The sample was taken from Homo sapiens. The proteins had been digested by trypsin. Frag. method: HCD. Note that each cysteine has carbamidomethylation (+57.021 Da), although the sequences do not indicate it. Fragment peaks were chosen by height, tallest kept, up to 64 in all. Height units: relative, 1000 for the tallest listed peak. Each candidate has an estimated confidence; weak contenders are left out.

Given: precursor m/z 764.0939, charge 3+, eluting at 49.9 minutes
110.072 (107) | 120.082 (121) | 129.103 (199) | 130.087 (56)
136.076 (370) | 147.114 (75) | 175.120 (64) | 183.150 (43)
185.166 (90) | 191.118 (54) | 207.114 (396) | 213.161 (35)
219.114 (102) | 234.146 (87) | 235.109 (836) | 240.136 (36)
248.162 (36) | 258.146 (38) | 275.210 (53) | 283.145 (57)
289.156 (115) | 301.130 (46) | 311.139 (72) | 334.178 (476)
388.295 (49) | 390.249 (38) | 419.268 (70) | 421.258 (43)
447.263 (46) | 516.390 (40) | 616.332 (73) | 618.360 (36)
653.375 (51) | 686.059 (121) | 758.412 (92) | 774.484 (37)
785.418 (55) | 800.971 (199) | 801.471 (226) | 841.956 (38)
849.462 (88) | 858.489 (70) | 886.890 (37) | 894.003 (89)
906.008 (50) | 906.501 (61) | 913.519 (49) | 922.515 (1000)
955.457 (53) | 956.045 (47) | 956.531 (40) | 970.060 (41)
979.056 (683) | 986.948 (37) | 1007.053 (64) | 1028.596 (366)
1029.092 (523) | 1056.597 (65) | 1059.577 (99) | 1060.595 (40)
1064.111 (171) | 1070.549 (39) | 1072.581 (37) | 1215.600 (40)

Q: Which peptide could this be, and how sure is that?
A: YAVIGADLRDLSELEEKLKK
Assignment confidence: 99%
Not ruled out: none in contention

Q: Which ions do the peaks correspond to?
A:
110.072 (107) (?) | 120.082 (121) (?) | 129.103 (199) (y1-H2O) | 130.087 (56) (y1-NH3)
136.076 (370) (imm(Y)) | 147.114 (75) (y1) | 175.120 (64) (?) | 183.150 (43) (?)
185.166 (90) (internal VI-CO) | 191.118 (54) (?) | 207.114 (396) (a2) | 213.161 (35) (internal VI)
219.114 (102) (?) | 234.146 (87) (?) | 235.109 (836) (b2) | 240.136 (36) (internal EK-H2O)
248.162 (36) (?) | 258.146 (38) (internal EK) | 275.210 (53) (y2) | 283.145 (57) (?)
289.156 (115) (?) | 301.130 (46) (?) | 311.139 (72) (?) | 334.178 (476) (b3)
388.295 (49) (y3) | 390.249 (38) (?) | 419.268 (70) (a4) | 421.258 (43) (?)
447.263 (46) (b4) | 516.390 (40) (y4) | 616.332 (73) (?) | 618.360 (36) (?)
653.375 (51) (?) | 686.059 (121) (y18+++) | 758.412 (92) (?) | 774.484 (37) (y6)
785.418 (55) (b8-H2O) | 800.971 (199) (y13++) | 801.471 (226) (y13++ 13C) | 841.956 (38) (?)
849.462 (88) (?) | 858.489 (70) (y14++) | 886.890 (37) (?) | 894.003 (89) (y15++)
906.008 (50) (?) | 906.501 (61) (?) | 913.519 (49) (?) | 922.515 (1000) (y16++)
955.457 (53) (?) | 956.045 (47) (?) | 956.531 (40) (?) | 970.060 (41) (y17-H2O++)
979.056 (683) (y17++) | 986.948 (37) (?) | 1007.053 (64) (?) | 1028.596 (366) (y18++)
1029.092 (523) (y18++ 13C) | 1056.597 (65) (?) | 1059.577 (99) (?) | 1060.595 (40) (?)
1064.111 (171) (y19++) | 1070.549 (39) (?) | 1072.581 (37) (b19++) | 1215.600 (40) (?)